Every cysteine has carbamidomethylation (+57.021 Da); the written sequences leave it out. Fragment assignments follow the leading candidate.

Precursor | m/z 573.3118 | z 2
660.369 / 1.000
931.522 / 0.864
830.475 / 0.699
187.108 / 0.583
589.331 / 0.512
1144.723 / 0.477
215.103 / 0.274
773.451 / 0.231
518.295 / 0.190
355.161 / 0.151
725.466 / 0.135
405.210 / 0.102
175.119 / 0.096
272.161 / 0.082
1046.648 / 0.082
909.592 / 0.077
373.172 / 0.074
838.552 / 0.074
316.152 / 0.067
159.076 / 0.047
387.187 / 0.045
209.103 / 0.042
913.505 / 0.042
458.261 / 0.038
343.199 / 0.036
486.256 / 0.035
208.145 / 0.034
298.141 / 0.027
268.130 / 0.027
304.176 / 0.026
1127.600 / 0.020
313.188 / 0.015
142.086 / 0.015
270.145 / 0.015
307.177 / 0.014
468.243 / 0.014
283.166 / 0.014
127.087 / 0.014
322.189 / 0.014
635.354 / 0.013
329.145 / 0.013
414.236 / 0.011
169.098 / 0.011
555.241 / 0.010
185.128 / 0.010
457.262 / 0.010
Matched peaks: 175.12 = y1 +R | 405.21 = y3 +TE | 518.30 = y4 +L | 589.33 = y5 +A | 660.37 = y6 +A | 773.45 = y7 +L | 830.48 = y8 +G | 931.52 = y9 +T | 215.10 = b2 +DV | 316.15 = b3 +T | 373.17 = b4 +G | 486.26 = b5 +L | 913.51 = y9-H2O | 457.26 = y9-H2O^2 | 298.14 = b3-H2O | 355.16 = b4-H2O | 468.24 = b5-H2O | 187.11 = a2 | 458.26 = a5 | 159.08 = int(TG) | 185.13 = int(LA) | 272.16 = int(TGL) | 313.19 = int(GLAA) | 343.20 = int(TGLA)
Best candidate: DVTGLAALTER (confidence 99%)
Mods: none
Elemental formula: C48H84N14O18
Error: +0.2 ppm
Share of listed intensity explained: 81%
Bond coverage: 8 of 10
Protein match: Protein transport protein Sec31A isoform X1 (LOC113497802, A0A7E5VYH3)
Location: 707-717
Organism: Trichoplusia ni
Precursor neutral mass: 1144.609 Da
Order taken from the database: D1-V2, T9-E10

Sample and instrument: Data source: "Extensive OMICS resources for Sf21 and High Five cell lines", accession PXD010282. Species listed for the study: Spodoptera frugiperda and Trichoplusia ni. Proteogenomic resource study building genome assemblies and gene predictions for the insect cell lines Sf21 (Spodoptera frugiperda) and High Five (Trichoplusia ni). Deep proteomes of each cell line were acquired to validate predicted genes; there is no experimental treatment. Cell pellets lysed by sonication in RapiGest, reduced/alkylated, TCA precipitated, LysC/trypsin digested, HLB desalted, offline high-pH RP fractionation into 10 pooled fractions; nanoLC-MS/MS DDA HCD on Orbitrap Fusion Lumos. Sample conditions: strain: High Five; material: cells; extract: tryptic peptides, high pH reversed-phase prefractionated; method: MaxQuant Andromeda peak list, HCD FTMS. The digesting enzyme was trypsin. Peaks come from MaxQuant's processed lists, in which most multiply charged fragments are given as 1+.